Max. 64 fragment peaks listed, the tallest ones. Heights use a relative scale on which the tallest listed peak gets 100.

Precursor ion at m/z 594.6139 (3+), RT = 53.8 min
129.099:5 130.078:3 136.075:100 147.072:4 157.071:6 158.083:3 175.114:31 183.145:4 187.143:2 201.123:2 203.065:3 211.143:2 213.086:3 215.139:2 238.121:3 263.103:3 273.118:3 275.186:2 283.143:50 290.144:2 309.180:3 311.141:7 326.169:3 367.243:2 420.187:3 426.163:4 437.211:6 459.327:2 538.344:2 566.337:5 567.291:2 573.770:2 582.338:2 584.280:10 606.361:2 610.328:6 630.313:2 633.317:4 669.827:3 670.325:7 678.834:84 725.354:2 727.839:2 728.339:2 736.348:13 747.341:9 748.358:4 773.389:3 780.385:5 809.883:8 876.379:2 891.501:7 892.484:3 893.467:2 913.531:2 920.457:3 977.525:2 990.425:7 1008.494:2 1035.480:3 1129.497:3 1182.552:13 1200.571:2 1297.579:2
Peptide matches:
1. YFDPLRNEYFFDR (prob. 0.99)
Elemental formula: C85H112N20O23
Monoisotopic mass: 1780.8209 Da
Mass error: -0.6 ppm
Intensity explained: 70%
Cleavages seen: 11 of 12
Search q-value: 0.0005
Precursor neutral mass: 1780.820 Da
Stretches of unproven order: D12-R13
Assigned peaks: {"imm. Y": 136.075, "int PL": 211.143, "int DP": 213.086, "int FD": 263.103, "y2-NH3": 273.118, "a2": 283.143, "y2": 290.144, "int DPL": 326.169, "int PLR": 367.243, "y3-NH3": 420.187, "b3": 426.163, "y3": 437.211, "y8++": 573.770, "y4": 584.280, "int PLRNE": 610.328, "y9++": 630.313, "y10-H2O++": 669.827, "y10-NH3++": 670.325, "y10++": 678.834, "y11-NH3++": 727.839, "y11-NH3++ M+1": 728.339, "y11++": 736.348, "y5": 747.341, "int PLRNEY": 773.389, "y12++": 809.883, "y6": 876.379, "y7": 990.425, "b8": 1035.480, "y8-NH3": 1129.497}

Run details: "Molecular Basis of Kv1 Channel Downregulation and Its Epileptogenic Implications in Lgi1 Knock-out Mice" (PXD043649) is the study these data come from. Organism(s): Mus musculus. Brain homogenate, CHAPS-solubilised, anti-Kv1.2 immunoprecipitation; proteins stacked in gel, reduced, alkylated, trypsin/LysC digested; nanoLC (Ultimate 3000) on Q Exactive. Experimental condition: extract: anti-Kv1.2 immunoprecipitate (CHAPS-solubilised). The protease here was trypsin. These spectra were measured on Q Exactive.